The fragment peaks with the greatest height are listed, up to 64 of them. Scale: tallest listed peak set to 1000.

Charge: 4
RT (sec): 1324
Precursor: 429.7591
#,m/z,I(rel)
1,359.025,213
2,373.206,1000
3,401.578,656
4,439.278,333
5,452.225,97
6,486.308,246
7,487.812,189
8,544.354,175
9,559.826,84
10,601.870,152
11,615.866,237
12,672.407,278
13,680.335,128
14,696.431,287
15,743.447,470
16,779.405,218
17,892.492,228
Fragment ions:
373.206	y3 +PEK
696.431	y6 +PII
680.335	b5
779.405	b6 +V
892.492	b7 +I
615.866	b10++ +KPI
672.407	b11++ +I
452.225	internal K[Carbamidomethyl]EH
Top candidate: DLK[Carbamidomethyl]EHVIKPIIPEK
Probability: 15%
Could also be: [Carbamidomethyl]-DLKEHVIKPIIPEK - 10%; DLKE[Carbamidomethyl]HVIKPIIPEK - 5%
Precursor neutral mass: 1715.007 Da

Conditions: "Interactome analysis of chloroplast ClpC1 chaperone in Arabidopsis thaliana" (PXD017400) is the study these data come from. The sample derives from Arabidopsis thaliana. The protease here was trypsin. For these measurements the instrument was Q Exactive.